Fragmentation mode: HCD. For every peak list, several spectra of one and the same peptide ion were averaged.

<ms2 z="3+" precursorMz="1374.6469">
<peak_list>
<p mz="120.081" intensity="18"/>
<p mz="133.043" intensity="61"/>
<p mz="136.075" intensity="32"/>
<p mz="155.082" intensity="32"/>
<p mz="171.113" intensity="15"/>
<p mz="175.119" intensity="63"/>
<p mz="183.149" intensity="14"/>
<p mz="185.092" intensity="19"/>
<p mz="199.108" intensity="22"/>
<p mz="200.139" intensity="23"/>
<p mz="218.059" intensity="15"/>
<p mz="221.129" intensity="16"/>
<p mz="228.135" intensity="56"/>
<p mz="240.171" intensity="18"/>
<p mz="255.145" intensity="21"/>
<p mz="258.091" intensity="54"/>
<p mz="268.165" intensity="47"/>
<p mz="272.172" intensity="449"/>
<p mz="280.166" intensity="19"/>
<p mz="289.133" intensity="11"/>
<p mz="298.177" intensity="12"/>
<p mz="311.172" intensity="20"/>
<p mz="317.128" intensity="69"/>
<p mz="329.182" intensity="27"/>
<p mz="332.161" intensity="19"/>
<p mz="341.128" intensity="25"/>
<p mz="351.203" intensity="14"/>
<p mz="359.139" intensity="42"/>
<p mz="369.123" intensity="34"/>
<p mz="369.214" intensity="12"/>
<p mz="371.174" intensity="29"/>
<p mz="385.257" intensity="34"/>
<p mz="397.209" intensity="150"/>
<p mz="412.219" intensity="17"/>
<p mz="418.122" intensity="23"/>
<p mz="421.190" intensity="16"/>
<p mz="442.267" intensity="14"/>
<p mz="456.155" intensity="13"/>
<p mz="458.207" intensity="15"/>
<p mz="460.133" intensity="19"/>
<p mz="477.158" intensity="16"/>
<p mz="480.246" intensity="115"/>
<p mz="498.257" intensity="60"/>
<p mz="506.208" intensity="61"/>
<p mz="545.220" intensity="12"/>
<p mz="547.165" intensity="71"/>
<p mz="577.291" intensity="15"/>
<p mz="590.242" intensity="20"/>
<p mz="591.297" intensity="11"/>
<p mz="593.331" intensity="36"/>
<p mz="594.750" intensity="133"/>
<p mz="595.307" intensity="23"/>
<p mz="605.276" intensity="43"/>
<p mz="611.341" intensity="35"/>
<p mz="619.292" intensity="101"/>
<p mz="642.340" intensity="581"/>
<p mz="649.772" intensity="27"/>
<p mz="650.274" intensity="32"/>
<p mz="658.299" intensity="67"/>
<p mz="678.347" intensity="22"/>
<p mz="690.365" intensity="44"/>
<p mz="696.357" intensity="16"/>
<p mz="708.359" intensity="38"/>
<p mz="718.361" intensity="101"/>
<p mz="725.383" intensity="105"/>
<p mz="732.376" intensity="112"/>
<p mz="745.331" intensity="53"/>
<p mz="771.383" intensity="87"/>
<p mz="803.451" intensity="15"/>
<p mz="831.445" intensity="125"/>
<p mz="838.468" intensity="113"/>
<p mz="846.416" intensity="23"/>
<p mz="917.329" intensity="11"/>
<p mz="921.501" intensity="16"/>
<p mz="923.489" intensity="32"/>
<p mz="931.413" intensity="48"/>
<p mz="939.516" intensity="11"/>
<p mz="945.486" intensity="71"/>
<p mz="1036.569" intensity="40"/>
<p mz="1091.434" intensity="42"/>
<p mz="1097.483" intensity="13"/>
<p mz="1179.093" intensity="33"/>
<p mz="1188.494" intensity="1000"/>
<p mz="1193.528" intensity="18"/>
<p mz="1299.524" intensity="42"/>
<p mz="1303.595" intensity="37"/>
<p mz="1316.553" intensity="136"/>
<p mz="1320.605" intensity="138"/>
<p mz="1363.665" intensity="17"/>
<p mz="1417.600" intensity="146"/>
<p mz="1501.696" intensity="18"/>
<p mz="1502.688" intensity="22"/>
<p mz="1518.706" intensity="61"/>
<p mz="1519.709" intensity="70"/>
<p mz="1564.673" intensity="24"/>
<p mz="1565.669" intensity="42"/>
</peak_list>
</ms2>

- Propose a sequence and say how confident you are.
  VPTC(cam)FLLNSC(cam)QPTPGLETLNLTTFTQPC(cam)C(cam)EPC(cam)LPR - firm

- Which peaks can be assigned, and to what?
  175.119 is y1+, 272.172 is y2+, 385.257 is y3+, 642.340 is y5+, 771.383 is y6+, 931.413 is y7+, 1091.434 is y8+, 1188.494 is y9+, 594.750 is y9++, 1316.553 is y10+, 1417.600 is y11+, 1564.673 is y12+, 298.177 is b3+, 458.207 is b4+, 605.276 is b5+, 718.361 is b6+, 831.445 is b7+, 945.486 is b8+, 1320.605 is b11+, 1518.706 is b13+, 255.145 is y2-NH3+, 1299.524 is y10-NH3+, 649.772 is y10-H2O++, 650.274 is y10-NH3++, 280.166 is b3-H2O+, 1303.595 is b11-NH3+, 1501.696 is b13-NH3+, 690.365 is a6+, 803.451 is a7+, 155.082 is PG internal, 171.113 is GL internal, 199.108 is PT internal, 200.139 is LN-CO internal, 228.135 is LN internal, 258.091 is PC(cam) internal, 268.165 is PGL internal, 311.172 is TLN-H2O internal, 329.182 is TLN internal, 341.128 is PTC(cam)-H2O internal, 359.139 is PTC(cam) internal, 369.214 is TPGL internal, 371.174 is PC(cam)L internal, 397.209 is PGLE internal, 418.122 is PC(cam)C(cam) internal, 421.190 is C(cam)FL internal, 442.267 is TLNL internal, 498.257 is PGLET internal, 506.208 is PTC(cam)F internal, 547.165 is PC(cam)C(cam)E internal, 595.307 is PTPGLE internal, 611.341 is PGLETL internal, 619.292 is PTC(cam)FL internal, 732.376 is PTC(cam)FLL internal, 120.081 is imm. F, 133.043 is imm. C(cam), 1502.688 is b13-NH3+ 13C, 1519.709 is b13+ 13C, 1565.669 is y12+ 13C

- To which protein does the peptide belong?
  Keratin-associated protein 3-2 (KRTAP3-2, Q9BYR7), residues 62 to 96; number of other genes with the same peptide: 1.

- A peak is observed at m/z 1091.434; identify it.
  The signal at m/z 1091.434 corresponds to y8+, namely the last 8 residues (CCEPCLPR), charge 1+.